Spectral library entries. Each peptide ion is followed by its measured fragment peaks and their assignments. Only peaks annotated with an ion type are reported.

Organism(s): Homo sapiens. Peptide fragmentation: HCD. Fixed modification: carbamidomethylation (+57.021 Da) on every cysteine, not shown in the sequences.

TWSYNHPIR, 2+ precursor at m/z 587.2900
999.470; 3 (b8)
886.454; 100 (y7)
869.432; 4 (y7-NH3)
799.422; 17 (y6)
789.329; 9 (b6)
761.340; 3 (a6)
636.358; 14 (y5)
578.787; 24 (prec-NH3^2+)
578.290; 18 (prec-H2O^2+)
536.771; 15 (y8^2+)
528.258; 5 (y8-NH3^2+)
522.316; 14 (y4)
443.731; 25 (y7^2+)
434.724; 4 (y7-H2O^2+)
400.213; 3 (y6^2+)
385.256; 30 (y3)
375.166; 6 (b3)
357.156; 3 (b3-H2O)
288.135; 37 (b2)
260.140; 48 (a2)
175.119; 8 (y1)
Estimated probability: 90%

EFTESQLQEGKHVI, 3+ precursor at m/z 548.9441
1138.632; 19 (y10)
923.532; 34 (y8)
810.449; 40 (y7)
793.430; 28 (y7-NH3)
792.437; 26 (y7-H2O)
684.859; 32 (y12^2+)
682.392; 28 (y6)
634.338; 43 (y11^2+)
625.333; 19 (y11-H2O^2+)
569.814; 43 (y10^2+)
553.348; 22 (y5)
368.230; 25 (y3)
360.156; 29 (b3-H2O)
259.108; 23 (b2-H2O)
249.123; 100 (a2)
231.097; 27 (int(TE))
216.097; 37 (int(SQ))
213.088; 17 (int(TE-H2O))
203.102; 41 (int(TE-CO))
120.080; 95 (imm F)
110.071; 62 (imm H)
102.055; 39 (a1)
Estimated probability: 99%